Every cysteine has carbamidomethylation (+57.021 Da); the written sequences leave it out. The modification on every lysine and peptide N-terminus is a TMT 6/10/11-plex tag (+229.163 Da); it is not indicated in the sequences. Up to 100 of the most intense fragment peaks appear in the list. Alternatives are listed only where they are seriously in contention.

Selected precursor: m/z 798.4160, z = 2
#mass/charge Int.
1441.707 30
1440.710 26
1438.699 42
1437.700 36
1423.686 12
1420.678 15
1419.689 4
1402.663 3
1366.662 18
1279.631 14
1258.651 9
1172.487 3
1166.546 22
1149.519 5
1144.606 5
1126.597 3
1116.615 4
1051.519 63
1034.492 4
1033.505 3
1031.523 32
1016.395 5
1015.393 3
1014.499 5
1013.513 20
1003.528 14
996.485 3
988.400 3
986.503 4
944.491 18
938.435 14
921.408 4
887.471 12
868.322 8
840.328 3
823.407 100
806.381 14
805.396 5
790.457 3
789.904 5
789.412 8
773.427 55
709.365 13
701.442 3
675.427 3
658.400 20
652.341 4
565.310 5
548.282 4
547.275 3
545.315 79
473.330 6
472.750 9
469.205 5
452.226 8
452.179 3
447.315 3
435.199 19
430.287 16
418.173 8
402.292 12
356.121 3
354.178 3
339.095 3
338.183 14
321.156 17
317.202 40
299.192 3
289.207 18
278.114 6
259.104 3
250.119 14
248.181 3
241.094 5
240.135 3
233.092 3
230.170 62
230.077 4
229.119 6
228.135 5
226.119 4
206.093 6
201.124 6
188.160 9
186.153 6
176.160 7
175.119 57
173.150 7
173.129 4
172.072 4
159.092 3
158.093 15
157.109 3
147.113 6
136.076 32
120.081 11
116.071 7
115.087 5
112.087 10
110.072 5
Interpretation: SLDLDNGSINYR (prob. 50%); alternatively SIDLDNGSINYR (prob. 50%)
Neutral mass: 1594.817 Da
Annotation (first sequence): 823.407 (y7) | 545.315 (b3) | 1051.519 (y9) | 230.170 (whole tag) | 175.119 (y1) | 773.427 (b5) | 317.202 (b1) | 1031.523 (b8) | 136.076 (imm. Y) | 1166.546 (y10) | 1013.513 (b8-H2O) | 658.400 (b4) | 435.199 (y3-NH3) | 944.491 (b7) | 289.207 (a1) | 321.156 (y2-NH3) | 430.287 (b2) | 158.093 (y1-NH3) | 806.381 (y7-NH3) | 250.119 (int NY-CO) | 338.183 (y2) | 1279.631 (y11) | 938.435 (y8) | 1003.528 (a8) | 709.365 (y6) | 402.292 (a2) | 887.471 (b6) | 112.087 (imm. R-NH3) | 1258.651 (b10) | 452.226 (y3) | 789.412 (precursor-H2O^2+) | 278.114 (int NY) | 229.119 (int LD) | 201.124 (int SI) | 1014.499 (b8-NH3) | 1149.519 (y10-NH3) | 805.396 (y7-H2O) | 789.904 (precursor-NH3^2+) | 565.310 (y4) | 1144.606 (b9) | 228.135 (int IN) | 241.094 (int NGS-H2O) | 921.408 (y8-NH3) | 172.072 (int NG) | 652.341 (y5) | 548.282 (y4-NH3) | 1116.615 (a9) | 173.129 (int SI-CO) | 230.077 (int DN) | 1034.492 (y9-NH3) | 259.104 (int NGS) | 157.109 (y1-H2O) | 1033.505 (y9-H2O) | 1126.597 (b9-H2O)

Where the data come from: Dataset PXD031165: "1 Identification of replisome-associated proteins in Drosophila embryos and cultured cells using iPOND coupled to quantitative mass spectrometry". Organism of origin: Drosophila melanogaster. Recorded for this sample: extract: iPOND streptavidin pull-down of EdU-labelled nascent chromatin; multiplexed conditions: EdU pulse and thymidine chase replicates. Protease used: trypsin. Ion dissociation was performed by HCD.